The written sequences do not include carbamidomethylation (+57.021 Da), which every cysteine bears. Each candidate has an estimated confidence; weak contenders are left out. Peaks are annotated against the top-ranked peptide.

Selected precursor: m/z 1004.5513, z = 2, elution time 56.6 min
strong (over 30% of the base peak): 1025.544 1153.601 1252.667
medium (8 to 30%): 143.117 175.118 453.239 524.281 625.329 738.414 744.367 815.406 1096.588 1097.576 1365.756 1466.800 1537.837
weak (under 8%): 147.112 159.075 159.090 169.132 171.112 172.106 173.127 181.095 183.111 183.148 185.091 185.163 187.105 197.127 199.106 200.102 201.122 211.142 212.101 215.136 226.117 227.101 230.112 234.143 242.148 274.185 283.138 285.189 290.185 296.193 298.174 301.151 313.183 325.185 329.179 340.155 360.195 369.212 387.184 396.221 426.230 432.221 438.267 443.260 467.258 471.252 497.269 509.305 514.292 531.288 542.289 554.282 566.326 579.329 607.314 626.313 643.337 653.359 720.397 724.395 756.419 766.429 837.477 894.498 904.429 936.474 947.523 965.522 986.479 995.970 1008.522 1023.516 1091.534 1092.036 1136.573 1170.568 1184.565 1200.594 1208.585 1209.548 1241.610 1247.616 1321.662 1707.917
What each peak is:
- 143.12: internal GL-CO
- 159.08: b2
- 171.11: internal GL
- 172.11: internal AQ-CO
- 175.12: y1
- 183.15: internal PI-CO
- 197.13: internal TL-H2O
- 200.10: internal AQ
- 211.14: internal PI
- 212.10: b3-H2O
- 215.14: internal TL
- 226.12: internal GAP
- 230.11: b3
- 242.15: internal AGL
- 283.14: b4-H2O
- 301.15: b4
- 313.18: internal AAGL
- 325.19: internal VGAP
- 340.16: b5-H2O
- 360.20: y4
- 443.26: a6
- 453.24: b6-H2O
- 471.25: b6
- 514.29: a7
- 524.28: b7-H2O
- 542.29: b7
- 625.33: b8-H2O
- 643.34: b8
- 738.41: b9-H2O
- 744.37: y8
- 756.42: b9
- 815.41: y9
- 837.48: b10-H2O
- 894.50: b11-H2O
- 1008.52: y11-NH3
- 1025.54: y11
- 1096.59: y12
- 1136.57: y13-NH3
- 1153.60: y13
- 1252.67: y14
- 1365.76: y15
- 1466.80: y16
- 1537.84: y17
Top hit: GTAAGLATLVGAPIAGAQQGGAR - 0.99
Molecular formula: C85H146N28O28 | Monoisotopic mass: 2007.0861 Da | Precursor error: +1.0 ppm | Intensity explained: 72% | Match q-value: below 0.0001 | Protein's organism: Phaeodactylum tricornutum

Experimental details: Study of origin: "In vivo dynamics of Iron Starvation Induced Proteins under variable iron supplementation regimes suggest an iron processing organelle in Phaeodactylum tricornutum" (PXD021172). Organism: Phaeodactylum tricornutum. Sample conditions: material: cells. Digestion protease: trypsin. Acquisition was done on Q Exactive Plus.